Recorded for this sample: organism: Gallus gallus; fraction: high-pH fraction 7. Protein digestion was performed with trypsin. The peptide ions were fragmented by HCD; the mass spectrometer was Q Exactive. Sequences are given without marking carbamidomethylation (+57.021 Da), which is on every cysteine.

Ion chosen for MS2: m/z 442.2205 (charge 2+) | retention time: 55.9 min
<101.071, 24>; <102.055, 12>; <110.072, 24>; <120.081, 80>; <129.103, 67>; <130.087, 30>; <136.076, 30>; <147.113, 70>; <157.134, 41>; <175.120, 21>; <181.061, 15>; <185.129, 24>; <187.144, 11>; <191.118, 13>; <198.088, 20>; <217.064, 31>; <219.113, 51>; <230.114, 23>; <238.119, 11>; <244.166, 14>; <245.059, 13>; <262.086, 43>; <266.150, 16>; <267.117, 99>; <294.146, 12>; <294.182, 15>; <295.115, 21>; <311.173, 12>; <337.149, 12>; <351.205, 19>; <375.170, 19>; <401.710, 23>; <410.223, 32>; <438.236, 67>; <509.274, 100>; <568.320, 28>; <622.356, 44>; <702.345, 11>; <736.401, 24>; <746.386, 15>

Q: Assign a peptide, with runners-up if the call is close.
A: M(+15.99)NIASGFK [99%]

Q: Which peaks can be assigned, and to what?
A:
120.081: F immonium
129.103: y1-H2O
130.087: y1-NH3
147.113: y1
157.134: IA-CO internal
185.129: IA internal
198.088: b2-CH4SO
245.059: b2-NH3
262.086: b2
294.182: y2
311.173: b3-CH4SO
351.205: y3
375.170: b3
410.223: precursor-CH4SO^2
438.236: y4
509.274: y5
622.356: y6
736.401: y7

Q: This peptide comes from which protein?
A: Solute carrier family 25 member 24 (SLC25A24, A0A8V0Y723, Gallus gallus), residues 232 to 239.

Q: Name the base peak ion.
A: The peak at m/z 509.274 is assigned to y5, which represents the last 5 residues (ASGFK), charge 1+.